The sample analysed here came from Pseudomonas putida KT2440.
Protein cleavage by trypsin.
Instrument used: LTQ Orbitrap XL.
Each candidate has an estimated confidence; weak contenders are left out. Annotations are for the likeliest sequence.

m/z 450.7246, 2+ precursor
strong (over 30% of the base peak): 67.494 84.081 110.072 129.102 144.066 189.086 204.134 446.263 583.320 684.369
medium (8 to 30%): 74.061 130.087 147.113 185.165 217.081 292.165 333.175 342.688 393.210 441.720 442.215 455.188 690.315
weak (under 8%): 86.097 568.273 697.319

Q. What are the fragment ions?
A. T immonium (74.061); K-NH3 immonium (84.081); L/I immonium (86.097); H immonium (110.072); y1-H2O (129.102); y1-NH3 (130.087); y1 (147.113); a2 (189.086); y2 (204.134); b2 (217.081); y5^2 (292.165); y3 (333.175); y6^2 (342.688); y7^2 (393.210); parent-H2O^2 (441.720); parent-NH3^2 (442.215); y4 (446.263); b4 (455.188); b5 (568.273); y5 (583.320); y6 (684.369); b6 (697.319)

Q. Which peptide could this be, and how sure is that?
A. DTTHLEGK
Conf.: 99%
Also possible: none close

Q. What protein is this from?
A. 30S ribosomal protein S1 (rpsA, Q88M03), residues 161 to 168.

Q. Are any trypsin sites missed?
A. The peptide contains none.

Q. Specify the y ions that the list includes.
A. y1, y2, y3, y4, y5, y6 and y7.